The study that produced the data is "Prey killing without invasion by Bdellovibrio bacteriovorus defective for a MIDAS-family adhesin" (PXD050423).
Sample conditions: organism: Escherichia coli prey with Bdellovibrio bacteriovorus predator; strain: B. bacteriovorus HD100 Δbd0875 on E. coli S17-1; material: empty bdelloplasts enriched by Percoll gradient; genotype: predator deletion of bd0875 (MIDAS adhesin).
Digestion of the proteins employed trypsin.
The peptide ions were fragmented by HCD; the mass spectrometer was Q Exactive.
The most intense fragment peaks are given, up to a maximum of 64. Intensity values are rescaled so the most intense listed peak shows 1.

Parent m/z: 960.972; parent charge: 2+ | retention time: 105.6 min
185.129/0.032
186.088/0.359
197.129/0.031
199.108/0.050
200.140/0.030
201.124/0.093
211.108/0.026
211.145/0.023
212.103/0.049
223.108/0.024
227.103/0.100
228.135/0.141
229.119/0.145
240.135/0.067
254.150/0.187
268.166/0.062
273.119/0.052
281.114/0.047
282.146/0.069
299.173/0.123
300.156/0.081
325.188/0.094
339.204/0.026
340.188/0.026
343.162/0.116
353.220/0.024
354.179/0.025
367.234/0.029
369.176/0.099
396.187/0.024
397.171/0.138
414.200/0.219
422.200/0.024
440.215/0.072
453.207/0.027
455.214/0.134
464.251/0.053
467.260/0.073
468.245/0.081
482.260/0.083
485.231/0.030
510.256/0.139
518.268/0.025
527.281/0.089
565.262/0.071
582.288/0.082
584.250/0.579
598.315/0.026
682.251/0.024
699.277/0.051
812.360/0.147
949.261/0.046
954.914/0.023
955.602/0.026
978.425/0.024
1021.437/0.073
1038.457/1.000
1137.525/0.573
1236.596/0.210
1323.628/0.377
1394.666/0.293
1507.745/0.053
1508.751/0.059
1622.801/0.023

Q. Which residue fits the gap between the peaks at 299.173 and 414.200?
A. The gap amounts to 115.027; the matching residue is aspartate (D) at residue mass 115.027.

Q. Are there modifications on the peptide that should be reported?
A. No modifications to list.

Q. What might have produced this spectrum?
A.
  ANLDLASVVPELDMYDR (99%)

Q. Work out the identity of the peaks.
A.
y(3): 453.207
y(4): 584.250
y(5): 699.277
y(6): 812.360
y(8): 1038.457
y(9): 1137.525
y(10): 1236.596
y(11): 1323.628
y(12): 1394.666
y(13): 1507.745
b(2): 186.088
b(3): 299.173
b(4): 414.200
b(5): 527.281
b(6): 598.315
y(2)-NH3: 273.119
y(5)-NH3: 682.251
y(8)-NH3: 1021.437
b(3)-NH3: 282.146
b(4)-H2O: 396.187
b(4)-NH3: 397.171
b(5)-NH3: 510.256
int LA: 185.129
int VP: 197.129
int PE-CO: 199.108
int NL-CO: 200.140
int LD-CO: 201.124
int PE: 227.103
int NL: 228.135
int LD: 229.119
int DLA: 300.156
int PEL: 340.188
int NLD: 343.162
int PELD: 455.214
y(13) iso1: 1508.751

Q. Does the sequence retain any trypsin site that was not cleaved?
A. No site was missed.

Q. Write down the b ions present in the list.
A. b2, b3, b4, b5 and b6.

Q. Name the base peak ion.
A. m/z 1038.457 is labelled y(8), which refers to the last 8 residues (PELDMYDR), charge 1+.

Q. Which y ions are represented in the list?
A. y3, y4, y5, y6, y8, y9, y10, y11, y12 and y13.